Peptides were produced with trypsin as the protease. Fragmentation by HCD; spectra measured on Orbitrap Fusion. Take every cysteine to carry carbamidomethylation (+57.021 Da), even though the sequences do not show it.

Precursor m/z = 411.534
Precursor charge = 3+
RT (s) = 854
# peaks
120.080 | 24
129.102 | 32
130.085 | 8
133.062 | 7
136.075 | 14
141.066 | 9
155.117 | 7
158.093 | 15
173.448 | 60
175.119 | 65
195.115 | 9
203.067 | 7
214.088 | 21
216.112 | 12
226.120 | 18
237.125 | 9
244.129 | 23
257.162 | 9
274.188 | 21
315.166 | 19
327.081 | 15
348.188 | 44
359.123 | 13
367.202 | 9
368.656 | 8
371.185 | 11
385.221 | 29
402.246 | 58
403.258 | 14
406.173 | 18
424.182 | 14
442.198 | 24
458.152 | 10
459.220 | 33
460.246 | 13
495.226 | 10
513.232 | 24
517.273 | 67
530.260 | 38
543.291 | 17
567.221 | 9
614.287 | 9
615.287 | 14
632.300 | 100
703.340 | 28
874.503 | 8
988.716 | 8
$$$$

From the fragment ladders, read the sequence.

With m/z 411.534 and charge 3+, the precursor has a neutral mass of 1231.580 Da.

With water plus a proton (19.018) as the starting point, the y ladder from the C-terminus reads:
y1 175.119: +156.101 = R
y2 274.188: +99.069 = V
y3 402.246: +128.058 = Q
y4 517.273: +115.027 = D
y5 632.300: +115.027 = D
y6 703.340: +71.040 = A
Gap between the last y ion and the whole peptide (MH+): 529.25 = residues not identified by this step

In the b series, reading runs from the N-terminus and begins at a proton (1.007):
b2 244.129: +243.122 = a mass that would fit D + K, or R + S
b4 459.220: +215.091 = a mass that would fit N + T, or Q + S
b5 530.260: +71.040 = A

Reading, N- to C-terminus: {243.122}{215.091}AADDQVR (unresolved stretches are given as masses).

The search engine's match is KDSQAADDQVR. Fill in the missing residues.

Gap 243.122 -> KD (243.122)
Gap 215.091 -> SQ (215.091)
The peptide's calculated mass is 1231.579 Da.

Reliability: 0.99
Explained peaks:
m/z 175.119: y1
m/z 274.188: y2
m/z 402.246: y3
m/z 517.273: y4
m/z 632.300: y5
m/z 703.340: y6
m/z 244.129: b2
m/z 459.220: b4
m/z 530.260: b5
m/z 158.093: y1-NH3
m/z 257.162: y2-NH3
m/z 385.221: y3-NH3
m/z 614.287: y5-H2O
m/z 226.120: b2-H2O
m/z 442.198: b4-NH3
m/z 513.232: b5-NH3
m/z 203.067: DS internal
m/z 359.123: DDQ internal